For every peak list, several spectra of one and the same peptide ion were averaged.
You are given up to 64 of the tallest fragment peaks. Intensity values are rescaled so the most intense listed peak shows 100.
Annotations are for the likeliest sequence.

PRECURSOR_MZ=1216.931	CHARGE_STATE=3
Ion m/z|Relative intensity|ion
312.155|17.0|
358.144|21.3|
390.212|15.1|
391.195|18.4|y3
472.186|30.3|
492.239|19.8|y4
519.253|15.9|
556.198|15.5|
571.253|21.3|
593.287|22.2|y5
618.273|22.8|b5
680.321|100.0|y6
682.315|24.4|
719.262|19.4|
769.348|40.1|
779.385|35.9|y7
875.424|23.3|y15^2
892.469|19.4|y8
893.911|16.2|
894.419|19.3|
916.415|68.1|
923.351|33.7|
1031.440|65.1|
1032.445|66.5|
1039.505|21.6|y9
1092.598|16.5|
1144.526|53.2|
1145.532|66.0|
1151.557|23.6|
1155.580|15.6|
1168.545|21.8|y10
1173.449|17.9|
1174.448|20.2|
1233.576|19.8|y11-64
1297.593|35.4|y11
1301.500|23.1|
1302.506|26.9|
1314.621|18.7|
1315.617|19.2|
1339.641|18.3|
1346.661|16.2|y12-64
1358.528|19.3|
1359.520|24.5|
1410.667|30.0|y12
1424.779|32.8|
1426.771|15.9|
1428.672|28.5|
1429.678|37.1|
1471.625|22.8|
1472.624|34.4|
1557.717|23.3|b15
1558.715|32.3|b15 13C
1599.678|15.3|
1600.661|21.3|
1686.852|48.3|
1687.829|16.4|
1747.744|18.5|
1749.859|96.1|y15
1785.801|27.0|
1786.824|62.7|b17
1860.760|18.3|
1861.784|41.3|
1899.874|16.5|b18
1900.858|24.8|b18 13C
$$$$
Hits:
#1 TLGC[Carbamidomethyl]WPLTGAVESNAQTLPEIIEEM[Oxidation]LVSTTSER [0.90]
Formula: C156H254N40O56S2; Calculated mass: 3647.7699 Da; Bond coverage: 14 of 32; Source protein: Sulfate adenylyltransferase subunit 2 (cysD, P21156); Order not shown by the fragments: T1-W5, P6-A15, Q16-T17, P19-I21, S31-R33

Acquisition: The sample was obtained from Escherichia coli. Note that fragmentation was by HCD.